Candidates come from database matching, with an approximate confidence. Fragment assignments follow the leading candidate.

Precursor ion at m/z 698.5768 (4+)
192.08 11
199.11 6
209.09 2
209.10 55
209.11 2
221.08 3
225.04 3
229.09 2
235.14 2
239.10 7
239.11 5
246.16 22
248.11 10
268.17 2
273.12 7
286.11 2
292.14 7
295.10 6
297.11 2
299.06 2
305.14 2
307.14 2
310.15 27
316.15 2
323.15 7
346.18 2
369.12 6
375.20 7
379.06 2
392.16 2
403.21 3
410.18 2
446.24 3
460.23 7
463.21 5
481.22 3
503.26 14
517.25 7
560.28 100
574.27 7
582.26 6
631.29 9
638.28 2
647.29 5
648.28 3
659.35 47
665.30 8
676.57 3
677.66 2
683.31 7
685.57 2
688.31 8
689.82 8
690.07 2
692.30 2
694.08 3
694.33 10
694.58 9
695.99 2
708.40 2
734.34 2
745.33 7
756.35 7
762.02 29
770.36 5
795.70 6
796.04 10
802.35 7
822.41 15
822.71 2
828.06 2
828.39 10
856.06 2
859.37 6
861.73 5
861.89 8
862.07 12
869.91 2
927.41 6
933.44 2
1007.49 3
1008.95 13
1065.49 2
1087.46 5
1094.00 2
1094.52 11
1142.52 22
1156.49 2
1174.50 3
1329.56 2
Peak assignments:
346.18,y4
403.21,y5
460.23,y6
517.25,y7
574.27,y8
631.29,y9
316.15,y9^2+
688.31,y10
745.33,y11
802.35,y12
859.37,y13
1087.46,y17
1174.50,y18
861.89,y23^2+
927.41,y24^2+
1008.95,y25^2+
1065.49,y26^2+
1094.00,y27^2+
1142.52,y28^2+
762.02,y28^3+
795.70,y29^3+
828.06,y30^3+
861.73,y31^3+
209.10,b2
310.15,b3
1156.49,y18-H2O
292.14,b3-H2O
694.08,precursor-H2O^4+
229.09,internal GGGG
268.17,internal PGI
796.04,y29^3+ M+1
862.07,y31^3+ M+1
Best match: AHTPTPGIYMGRPTHSGGGGGGGGGGGGGGGGR (confidence 0.99)
Elemental formula: C113H175N43O39S | Calculated mass: 2790.2753 Da | Error: +1.0 ppm | Bonds covered: 21 of 32 | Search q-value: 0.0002 | Source protein: Transformer-2 protein homolog alpha (TRA2A, Q13595) | Organism: Homo sapiens | Stretches of unproven order: A1-H2, G11-H15, G30-R33

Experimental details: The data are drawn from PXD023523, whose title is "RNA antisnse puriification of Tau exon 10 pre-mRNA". The biological material was derived from Homo sapiens. Sample details: strain: SH-SY5Y; material: cells; genotype: stably expressing Tau minigene; treatment: GAPDH mRNA probe pull-down (control); extract: RNA antisense purification after UV crosslinking. Proteins were proteolysed with trypsin. The instrument was Q Exactive HF, and the fragmentation method was HCD.